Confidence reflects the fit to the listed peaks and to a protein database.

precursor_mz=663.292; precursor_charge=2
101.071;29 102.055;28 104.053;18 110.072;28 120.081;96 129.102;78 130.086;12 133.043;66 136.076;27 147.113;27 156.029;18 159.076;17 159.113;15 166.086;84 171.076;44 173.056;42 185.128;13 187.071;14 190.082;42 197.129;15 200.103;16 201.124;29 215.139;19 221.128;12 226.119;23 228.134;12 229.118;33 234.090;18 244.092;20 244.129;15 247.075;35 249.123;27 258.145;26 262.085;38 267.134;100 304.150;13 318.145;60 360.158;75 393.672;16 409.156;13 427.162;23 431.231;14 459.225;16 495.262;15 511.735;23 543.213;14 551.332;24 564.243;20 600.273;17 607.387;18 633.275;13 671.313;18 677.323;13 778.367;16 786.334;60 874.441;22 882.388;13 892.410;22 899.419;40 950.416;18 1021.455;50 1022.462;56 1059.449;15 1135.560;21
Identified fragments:
- immonium F, 120.081
- immonium C(cam), 133.043
- y1, 166.086
- b2-H2O, 226.119
- b2, 244.129
- y2-H2O, 249.123
- y2, 267.134
- b8^2, 393.672
- y3-H2O, 409.156
- y3, 427.162
- b6, 600.273
- b7, 671.313
- b8, 786.334
- b9-NH3, 882.388
- b9, 899.419
- b10, 1059.449
Ranking:
1) DKAGNNADIC[Carbamidomethyl]TF, 99%
Modified residues: carbamidomethylation on C10
Elemental formula: C54H84N16O21S
Calculated mass: 1324.5718 Da
Explained intensity: 33%
Backbone bonds with an ion: 7 of 11
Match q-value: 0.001
Organism: Nematostella vectensis
Specificity: one end was not made by the enzyme

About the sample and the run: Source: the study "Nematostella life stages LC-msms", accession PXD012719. The biological source of the sample is Nematostella vectensis. The proteins had been digested by trypsin. Tandem mass spectra were obtained on Q Exactive by means of HCD fragmentation.